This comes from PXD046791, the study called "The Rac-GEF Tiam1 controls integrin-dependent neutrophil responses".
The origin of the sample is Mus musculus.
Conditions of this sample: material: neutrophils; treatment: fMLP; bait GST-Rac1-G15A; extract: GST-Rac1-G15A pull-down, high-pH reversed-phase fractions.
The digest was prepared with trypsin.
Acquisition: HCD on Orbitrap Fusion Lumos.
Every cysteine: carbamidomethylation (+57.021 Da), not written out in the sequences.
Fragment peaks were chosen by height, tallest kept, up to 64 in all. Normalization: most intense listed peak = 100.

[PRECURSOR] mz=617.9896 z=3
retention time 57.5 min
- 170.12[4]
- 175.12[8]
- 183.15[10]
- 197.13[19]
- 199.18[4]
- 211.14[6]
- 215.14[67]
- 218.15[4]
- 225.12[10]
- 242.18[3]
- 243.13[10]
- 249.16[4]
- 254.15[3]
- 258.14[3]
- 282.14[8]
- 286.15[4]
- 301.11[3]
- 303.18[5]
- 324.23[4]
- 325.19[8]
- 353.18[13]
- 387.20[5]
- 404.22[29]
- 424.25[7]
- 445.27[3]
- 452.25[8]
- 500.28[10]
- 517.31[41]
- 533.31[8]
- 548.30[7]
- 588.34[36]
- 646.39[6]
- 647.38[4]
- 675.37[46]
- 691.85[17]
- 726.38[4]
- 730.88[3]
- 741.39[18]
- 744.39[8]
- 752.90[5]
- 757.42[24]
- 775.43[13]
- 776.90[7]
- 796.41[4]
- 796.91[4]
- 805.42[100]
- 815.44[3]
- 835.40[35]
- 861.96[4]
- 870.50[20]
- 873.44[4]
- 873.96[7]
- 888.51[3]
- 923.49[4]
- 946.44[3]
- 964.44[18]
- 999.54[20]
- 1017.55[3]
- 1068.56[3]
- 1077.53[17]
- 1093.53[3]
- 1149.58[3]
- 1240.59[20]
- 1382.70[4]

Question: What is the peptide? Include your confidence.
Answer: EIGAVK(me)YLECSALTQR [fairly high, 90%]

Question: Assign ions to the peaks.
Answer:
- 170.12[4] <?>
- 175.12[8] <y1>
- 183.15[10] <?>
- 197.13[19] <?>
- 199.18[4] <?>
- 211.14[6] <?>
- 215.14[67] <a2>
- 218.15[4] <?>
- 225.12[10] <b2-H2O>
- 242.18[3] <internal-VK(me)>
- 243.13[10] <b2>
- 249.16[4] <?>
- 254.15[3] <?>
- 258.14[3] <?>
- 282.14[8] <b3-H2O>
- 286.15[4] <y2-NH3>
- 301.11[3] <?>
- 303.18[5] <y2>
- 324.23[4] <?>
- 325.19[8] <?>
- 353.18[13] <b4-H2O>
- 387.20[5] <y3-NH3>
- 404.22[29] <y3>
- 424.25[7] <?>
- 445.27[3] <?>
- 452.25[8] <b5-H2O>
- 500.28[10] <y4-NH3>
- 517.31[41] <y4>
- 533.31[8] <?>
- 548.30[7] <internal-K(me)YLE>
- 588.34[36] <y5>
- 646.39[6] <?>
- 647.38[4] <?>
- 675.37[46] <y6>
- 691.85[17] <y11++>
- 726.38[4] <?>
- 730.88[3] <?>
- 741.39[18] <y12++>
- 744.39[8] <?>
- 752.90[5] <?>
- 757.42[24] <b7-H2O>
- 775.43[13] <b7>
- 776.90[7] <y13++>
- 796.41[4] <y14-H2O++>
- 796.91[4] <y14-H2O++ iso1>
- 805.42[100] <y14++>
- 815.44[3] <?>
- 835.40[35] <y7>
- 861.96[4] <y15++>
- 870.50[20] <b8-H2O>
- 873.44[4] <?>
- 873.96[7] <?>
- 888.51[3] <b8>
- 923.49[4] <?>
- 946.44[3] <y8-H2O>
- 964.44[18] <y8>
- 999.54[20] <b9-H2O>
- 1017.55[3] <b9>
- 1068.56[3] <?>
- 1077.53[17] <y9>
- 1093.53[3] <?>
- 1149.58[3] <?>
- 1240.59[20] <y10>
- 1382.70[4] <y11>